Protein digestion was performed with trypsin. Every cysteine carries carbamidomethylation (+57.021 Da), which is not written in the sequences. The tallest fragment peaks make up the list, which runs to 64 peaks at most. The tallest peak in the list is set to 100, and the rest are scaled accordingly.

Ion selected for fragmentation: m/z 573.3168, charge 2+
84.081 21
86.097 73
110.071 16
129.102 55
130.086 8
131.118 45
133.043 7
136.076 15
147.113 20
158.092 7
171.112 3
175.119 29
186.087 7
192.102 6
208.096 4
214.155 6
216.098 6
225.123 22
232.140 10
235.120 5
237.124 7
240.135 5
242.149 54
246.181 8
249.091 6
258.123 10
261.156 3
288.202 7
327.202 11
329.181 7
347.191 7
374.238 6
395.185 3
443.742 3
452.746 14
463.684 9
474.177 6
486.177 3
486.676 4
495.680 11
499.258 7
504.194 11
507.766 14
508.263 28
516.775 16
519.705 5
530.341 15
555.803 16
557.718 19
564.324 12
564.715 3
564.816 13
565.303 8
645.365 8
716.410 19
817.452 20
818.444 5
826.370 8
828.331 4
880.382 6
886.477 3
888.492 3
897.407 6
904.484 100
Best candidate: LQSTADNKLR
How sure: high
Molecular formula: C47H84N16O17; Calculated monoisotopic mass: 1144.6200 Da; Share of listed intensity explained: 52%; Order not shown by the fragments: N7-K8
Matched peaks: imm(K-NH3) at 84.081 | imm(L/I) at 86.097 | y1-NH3 at 158.092 | y1 at 175.119 | a2 at 214.155 | QS internal at 216.098 | b2-NH3 at 225.123 | b2 at 242.149 | y2 at 288.202 | b3 at 329.181 | y8-H2O(2+) at 443.742 | y8(2+) at 452.746 | y9-H2O(2+) at 507.766 | y9-NH3(2+) at 508.263 | y9(2+) at 516.775 | y4 at 530.341 | y5 at 645.365 | y6 at 716.410 | y7 at 817.452 | y8-H2O at 886.477 | y8 at 904.484